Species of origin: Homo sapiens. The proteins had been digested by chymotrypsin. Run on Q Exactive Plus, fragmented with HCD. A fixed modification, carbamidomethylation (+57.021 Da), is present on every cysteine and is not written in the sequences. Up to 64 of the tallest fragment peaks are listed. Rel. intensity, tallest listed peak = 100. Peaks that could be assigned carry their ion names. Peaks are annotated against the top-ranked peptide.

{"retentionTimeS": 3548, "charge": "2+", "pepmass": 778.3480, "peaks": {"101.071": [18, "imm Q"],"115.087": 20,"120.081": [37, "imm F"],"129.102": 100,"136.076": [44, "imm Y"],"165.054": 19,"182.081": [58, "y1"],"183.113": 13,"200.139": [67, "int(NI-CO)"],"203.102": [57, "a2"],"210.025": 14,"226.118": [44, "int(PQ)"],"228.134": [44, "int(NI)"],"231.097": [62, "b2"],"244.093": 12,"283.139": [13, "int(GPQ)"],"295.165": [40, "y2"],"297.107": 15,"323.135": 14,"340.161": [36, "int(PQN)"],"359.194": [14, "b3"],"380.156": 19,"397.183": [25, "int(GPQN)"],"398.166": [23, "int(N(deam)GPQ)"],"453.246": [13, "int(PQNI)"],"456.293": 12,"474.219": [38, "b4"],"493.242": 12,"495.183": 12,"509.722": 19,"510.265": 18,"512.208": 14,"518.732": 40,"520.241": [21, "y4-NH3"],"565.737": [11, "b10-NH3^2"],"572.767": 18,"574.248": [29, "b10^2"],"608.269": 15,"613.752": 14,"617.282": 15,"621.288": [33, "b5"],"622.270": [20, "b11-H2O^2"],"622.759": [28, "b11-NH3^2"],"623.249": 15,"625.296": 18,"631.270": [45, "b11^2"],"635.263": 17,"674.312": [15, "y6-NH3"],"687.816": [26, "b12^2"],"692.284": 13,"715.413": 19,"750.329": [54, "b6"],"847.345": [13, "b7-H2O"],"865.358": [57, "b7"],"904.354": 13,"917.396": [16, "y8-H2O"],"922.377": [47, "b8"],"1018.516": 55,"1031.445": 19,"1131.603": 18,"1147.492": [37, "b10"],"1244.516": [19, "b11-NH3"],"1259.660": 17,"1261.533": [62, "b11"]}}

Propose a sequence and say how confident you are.
TEKDFEN(deam)GPQNIY (very strong, 99%)

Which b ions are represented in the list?
b2, b3, b4, b5, b6, b7, b8, b10, b11 and b12.